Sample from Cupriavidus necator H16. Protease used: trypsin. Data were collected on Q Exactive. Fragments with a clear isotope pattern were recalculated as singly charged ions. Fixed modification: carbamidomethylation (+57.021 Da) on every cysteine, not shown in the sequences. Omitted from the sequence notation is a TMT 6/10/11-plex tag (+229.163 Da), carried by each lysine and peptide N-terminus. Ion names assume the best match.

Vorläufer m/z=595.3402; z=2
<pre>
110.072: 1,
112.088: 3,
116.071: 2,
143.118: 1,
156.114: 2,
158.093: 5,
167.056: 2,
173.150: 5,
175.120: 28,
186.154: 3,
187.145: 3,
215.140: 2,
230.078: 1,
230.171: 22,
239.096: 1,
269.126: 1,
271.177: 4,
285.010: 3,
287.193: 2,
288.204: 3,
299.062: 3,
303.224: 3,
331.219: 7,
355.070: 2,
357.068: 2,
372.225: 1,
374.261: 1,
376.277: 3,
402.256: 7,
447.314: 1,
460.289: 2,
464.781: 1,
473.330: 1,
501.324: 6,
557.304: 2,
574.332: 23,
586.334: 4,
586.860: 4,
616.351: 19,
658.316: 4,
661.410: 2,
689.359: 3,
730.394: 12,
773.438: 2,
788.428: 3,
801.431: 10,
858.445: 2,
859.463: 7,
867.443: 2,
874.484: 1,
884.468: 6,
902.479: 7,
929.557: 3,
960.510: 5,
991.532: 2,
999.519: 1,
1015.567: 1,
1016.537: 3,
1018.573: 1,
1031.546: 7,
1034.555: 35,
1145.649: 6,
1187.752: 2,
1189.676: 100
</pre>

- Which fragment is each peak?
  1189.676: precursor, 175.120: y1, 574.332: y5, 230.171: intact tag, 616.351: b4, 730.394: b5, 801.431: b6, 331.219: b1, 859.463: y8, 402.256: b2, 902.479: b7, 501.324: b3, 884.468: b7-H2O, 158.093: y1-NH3, 271.177: y2-NH3, 586.334: precursor-H2O++, 303.224: a1, 112.088: immonium R-NH3, 689.359: y6, 788.428: y7, 288.204: y2, 557.304: y5-NH3, 773.438: a6, 460.289: y4, 874.484: a7, 473.330: a3, 372.225: y3-NH3, 374.261: a2, 1015.567: b8

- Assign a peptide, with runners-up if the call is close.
  TAVDNATIR (99%)

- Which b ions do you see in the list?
  b1, b2, b3, b4, b5, b6, b7 and b8.

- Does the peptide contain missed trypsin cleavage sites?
  No.

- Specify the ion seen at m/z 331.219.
  The peak at m/z 331.219 is the ion b1, which here means the first residue (T), charge 1+.